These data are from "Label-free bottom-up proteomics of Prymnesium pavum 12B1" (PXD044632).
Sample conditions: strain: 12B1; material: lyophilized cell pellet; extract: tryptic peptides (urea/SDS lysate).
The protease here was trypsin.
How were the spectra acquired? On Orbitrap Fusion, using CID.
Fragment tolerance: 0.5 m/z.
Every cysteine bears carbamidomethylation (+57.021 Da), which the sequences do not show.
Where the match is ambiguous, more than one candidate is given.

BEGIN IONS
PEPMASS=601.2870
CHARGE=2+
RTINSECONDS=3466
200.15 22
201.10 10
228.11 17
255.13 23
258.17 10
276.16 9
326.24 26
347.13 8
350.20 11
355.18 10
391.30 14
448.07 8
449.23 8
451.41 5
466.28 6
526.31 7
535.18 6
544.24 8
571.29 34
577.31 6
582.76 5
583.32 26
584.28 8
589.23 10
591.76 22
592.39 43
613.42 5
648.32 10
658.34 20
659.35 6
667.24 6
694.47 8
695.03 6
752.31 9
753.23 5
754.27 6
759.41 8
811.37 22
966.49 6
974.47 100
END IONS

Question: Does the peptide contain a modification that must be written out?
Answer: None.

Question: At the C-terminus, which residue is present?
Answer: Lysine (K).

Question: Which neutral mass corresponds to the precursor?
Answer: First m/z − 1.00728, then × 2: 1200.559 Da.

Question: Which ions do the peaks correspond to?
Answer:
y4+	448.07
y5+	535.18
y6+	648.32
y8+	974.47
y9++	544.24
b2+	228.11
b5+	667.24
b6+	754.27
a2+	200.15
a4+	526.31
y3+ or b3+	391.30
y7+ or b7+	811.37
parent-H2O++	592.39

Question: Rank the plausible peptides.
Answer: {"NIYYISGEDK": 0.99}